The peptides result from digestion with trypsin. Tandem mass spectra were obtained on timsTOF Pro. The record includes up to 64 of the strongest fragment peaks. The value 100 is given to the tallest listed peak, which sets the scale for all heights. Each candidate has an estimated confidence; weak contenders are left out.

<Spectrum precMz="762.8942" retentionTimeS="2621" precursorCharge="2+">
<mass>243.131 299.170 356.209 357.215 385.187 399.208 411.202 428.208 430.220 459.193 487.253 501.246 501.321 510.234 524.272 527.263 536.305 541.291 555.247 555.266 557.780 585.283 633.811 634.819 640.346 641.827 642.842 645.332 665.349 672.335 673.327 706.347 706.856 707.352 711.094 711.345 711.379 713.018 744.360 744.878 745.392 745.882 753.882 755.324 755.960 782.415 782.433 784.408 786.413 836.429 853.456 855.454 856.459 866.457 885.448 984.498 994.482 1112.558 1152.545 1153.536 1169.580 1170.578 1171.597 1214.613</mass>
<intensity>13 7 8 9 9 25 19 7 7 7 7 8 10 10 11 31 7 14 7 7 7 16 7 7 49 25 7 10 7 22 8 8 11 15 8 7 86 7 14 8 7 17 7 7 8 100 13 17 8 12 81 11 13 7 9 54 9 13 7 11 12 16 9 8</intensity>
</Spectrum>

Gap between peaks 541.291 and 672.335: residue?
Difference 131.044, in line with methionine (M) (residue mass 131.040).

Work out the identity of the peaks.
399.21 (y3), 527.26 (y4), 640.35 (y5), 711.38 (y6), 782.43 (y7), 853.46 (y8), 984.50 (y9), 1112.56 (y10), 1169.58 (y11), 585.28 (y11(2+)), 641.83 (y12(2+)), 706.35 (y13(2+)), 243.13 (b2), 356.21 (b3), 541.29 (b5), 672.34 (b6), 885.45 (b9), 510.23 (y4-NH3), 836.43 (y8-NH3), 1152.55 (y11-NH3), 524.27 (b5-NH3), 753.88 (p-H2O(2+)), 299.17 (int. LGQ), 428.21 (int. ELGQ), 1170.58 (y11+i)

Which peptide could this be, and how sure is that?
IELGQMAAALQSHR, near certain, 99%